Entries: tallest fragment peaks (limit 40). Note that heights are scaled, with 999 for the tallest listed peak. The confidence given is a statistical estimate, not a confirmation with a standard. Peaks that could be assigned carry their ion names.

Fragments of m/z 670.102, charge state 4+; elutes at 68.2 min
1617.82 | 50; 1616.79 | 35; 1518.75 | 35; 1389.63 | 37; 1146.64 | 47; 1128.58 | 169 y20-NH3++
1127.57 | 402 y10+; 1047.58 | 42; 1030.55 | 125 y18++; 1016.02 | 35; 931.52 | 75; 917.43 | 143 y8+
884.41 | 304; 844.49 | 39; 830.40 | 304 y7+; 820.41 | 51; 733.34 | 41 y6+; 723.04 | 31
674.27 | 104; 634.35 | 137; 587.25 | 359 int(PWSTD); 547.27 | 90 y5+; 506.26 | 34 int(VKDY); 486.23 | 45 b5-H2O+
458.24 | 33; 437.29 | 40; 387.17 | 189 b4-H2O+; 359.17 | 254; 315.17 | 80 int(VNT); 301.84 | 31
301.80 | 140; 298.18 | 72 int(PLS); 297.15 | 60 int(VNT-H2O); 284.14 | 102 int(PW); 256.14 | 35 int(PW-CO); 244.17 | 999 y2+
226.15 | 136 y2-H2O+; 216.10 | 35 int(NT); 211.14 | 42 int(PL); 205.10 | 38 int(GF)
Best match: EAGFVNTVVKDYKVPLSPWSTDPK
Estimated probability: 90%
Mods: none
Formula: C124H189N29O37
Monoisotopic mass: 2676.3799 Da
Explained intensity: 70%
Backbone bonds with an ion: 7 of 23
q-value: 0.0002
Protein: S-adenosyl-L-methionine-dependent methyltransferase (SMACR_09840, A0A8S8Z961)
Residues: 251-274
Observed mass: 2676.379 Da
Order not fixed by the main ion series: E1-N6, T7-V14, P15-L16, S20-D22, P23-K24

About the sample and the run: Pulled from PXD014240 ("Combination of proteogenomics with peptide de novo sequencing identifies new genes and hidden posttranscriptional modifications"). Species: Sordaria macrospora. Sample details: strain: R19027 (wild type); genotype: wild type; genome: PRJNA391581; material: mycelium; time: 7 days; medium: BMM liquid medium; method: trypsin digestion, pH 8. Peptides were produced with trypsin as the protease.